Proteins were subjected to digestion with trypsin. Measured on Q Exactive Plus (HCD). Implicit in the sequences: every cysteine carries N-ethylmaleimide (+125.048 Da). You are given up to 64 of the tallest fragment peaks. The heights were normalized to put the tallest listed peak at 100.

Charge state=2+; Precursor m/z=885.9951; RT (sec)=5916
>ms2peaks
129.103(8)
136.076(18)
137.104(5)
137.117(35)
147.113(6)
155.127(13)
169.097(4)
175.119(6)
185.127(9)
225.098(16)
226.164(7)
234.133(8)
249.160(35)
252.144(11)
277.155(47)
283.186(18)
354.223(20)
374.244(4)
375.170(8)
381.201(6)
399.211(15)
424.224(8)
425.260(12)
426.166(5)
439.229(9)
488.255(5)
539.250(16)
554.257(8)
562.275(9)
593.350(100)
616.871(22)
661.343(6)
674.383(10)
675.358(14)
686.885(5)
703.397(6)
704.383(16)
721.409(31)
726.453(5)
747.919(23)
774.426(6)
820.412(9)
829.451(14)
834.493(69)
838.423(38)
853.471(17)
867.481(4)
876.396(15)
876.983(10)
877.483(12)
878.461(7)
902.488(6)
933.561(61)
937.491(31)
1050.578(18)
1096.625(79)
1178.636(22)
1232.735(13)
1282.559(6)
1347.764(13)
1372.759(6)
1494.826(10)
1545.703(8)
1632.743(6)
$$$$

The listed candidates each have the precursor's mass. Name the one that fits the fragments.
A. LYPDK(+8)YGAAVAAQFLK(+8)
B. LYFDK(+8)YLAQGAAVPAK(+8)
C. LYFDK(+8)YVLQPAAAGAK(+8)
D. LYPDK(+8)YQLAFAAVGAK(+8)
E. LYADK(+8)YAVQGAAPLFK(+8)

C, i.e. LYFDK(+8)YVLQPAAAGAK(+8).

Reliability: firm
Labelled peaks: immonium Y 136.076, y(1)-H2O 137.117, y(1) 155.127, PA internal 169.097, y(2) 226.164, a(2) 249.160, DK(+8) internal 252.144, b(2) 277.155, y(3) 283.186, y(4) 354.223, FDK(+8) internal 399.211, b(3) 424.224, y(5) 425.260, YFD internal 426.166, PAAAGA internal 439.229, b(4) 539.250, YFDK(+8) internal 562.275, y(7) 593.350, y(12)^2 616.871, y(13)^2 674.383, b(5) 675.358, y(8)-NH3 704.383, y(8) 721.409, y(14)^2 747.919, b(6)-H2O 820.412, y(15)^2 829.451, y(9) 834.493, b(6) 838.423, p-H2O^2 876.983, p-NH3^2 877.483, y(10) 933.561, b(7) 937.491, b(8) 1050.578, y(11) 1096.625, b(9) 1178.636, y(12) 1232.735, y(13) 1347.764, y(14) 1494.826